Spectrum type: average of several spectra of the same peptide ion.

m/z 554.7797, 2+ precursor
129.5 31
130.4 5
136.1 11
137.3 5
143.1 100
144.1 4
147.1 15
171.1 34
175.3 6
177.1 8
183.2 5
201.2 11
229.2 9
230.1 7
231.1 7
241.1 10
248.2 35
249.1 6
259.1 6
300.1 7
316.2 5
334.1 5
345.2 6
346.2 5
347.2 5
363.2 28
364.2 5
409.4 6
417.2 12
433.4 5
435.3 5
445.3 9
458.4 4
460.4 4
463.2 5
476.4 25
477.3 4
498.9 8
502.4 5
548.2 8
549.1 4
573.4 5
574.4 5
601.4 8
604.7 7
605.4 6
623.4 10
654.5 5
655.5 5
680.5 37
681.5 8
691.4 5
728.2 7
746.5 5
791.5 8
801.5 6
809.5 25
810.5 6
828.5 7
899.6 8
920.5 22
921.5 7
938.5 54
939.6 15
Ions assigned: a2 = 143.1; y1 = 147.1; b2 = 171.1; y2 = 248.2; y3-H2O = 345.2; y3 = 363.2; y3 isotope = 364.2; y4 = 476.4; y4 isotope = 477.3; y5 = 623.4; y6 = 680.5; y6 isotope = 681.5; b7 = 746.5; y7-H2O = 791.5; y7 = 809.5; y7 isotope = 810.5; y8-H2O = 920.5; y8 = 938.5; y8 isotope = 939.6
Suggested sequence: AVEEGFIDTK - confident
Matched intensity: 58%; Cleavages seen: 8 of 9; Residues whose order the peaks leave open: A1-V2

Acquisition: The sample was taken from Zea mays. Peptides were fragmented with HCD. The fragment scans are low resolution (about ±0.5 m/z).